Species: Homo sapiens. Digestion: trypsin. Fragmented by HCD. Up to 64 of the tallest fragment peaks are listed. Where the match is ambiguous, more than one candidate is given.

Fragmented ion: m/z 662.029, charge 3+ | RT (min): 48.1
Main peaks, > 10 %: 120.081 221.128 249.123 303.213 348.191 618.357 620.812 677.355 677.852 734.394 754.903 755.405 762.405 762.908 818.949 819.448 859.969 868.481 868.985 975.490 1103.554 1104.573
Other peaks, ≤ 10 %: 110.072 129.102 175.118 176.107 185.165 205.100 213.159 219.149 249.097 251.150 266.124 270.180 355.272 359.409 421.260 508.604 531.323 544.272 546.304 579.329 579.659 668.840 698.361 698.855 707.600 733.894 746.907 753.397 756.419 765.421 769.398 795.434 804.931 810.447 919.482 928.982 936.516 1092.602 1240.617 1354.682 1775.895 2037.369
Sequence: TFVLGLLHQGYHSLDRK (prob. 99%)
PTMs: none; Molecular formula: C91H142N26O24; Share of listed intensity explained: 88%; Cleavages seen: 13 of 16; Neutral mass: 1983.065 Da; Order not shown by the fragments: T1-F2, G10-Y11, L14-D15
Fragment assignments:
303.213	y_2
531.323	y_4
618.357	y_5
755.405	y_6
975.490	y_8
1103.554	y_9
1240.617	y_10
620.812	y_10++
677.355	y_11++
733.894	y_12++
762.405	y_13++
818.949	y_14++
546.304	y_14+++
868.481	y_15++
249.123	b_2
348.191	b_3
919.482	b_16++
129.102	y_1-H2O
668.840	y_11-NH3++
753.397	y_13-H2O++
859.969	y_15-NH3++
221.128	a_2
185.165	internal-VL-CO
213.159	internal-VL
251.150	internal-LH
266.124	internal-HQ
270.180	internal-VLG
110.072	H immonium
120.081	F immonium
677.852	y_11++ iso1
734.394	y_12++ iso1
762.908	y_13++ iso1
819.448	y_14++ iso1
868.985	y_15++ iso1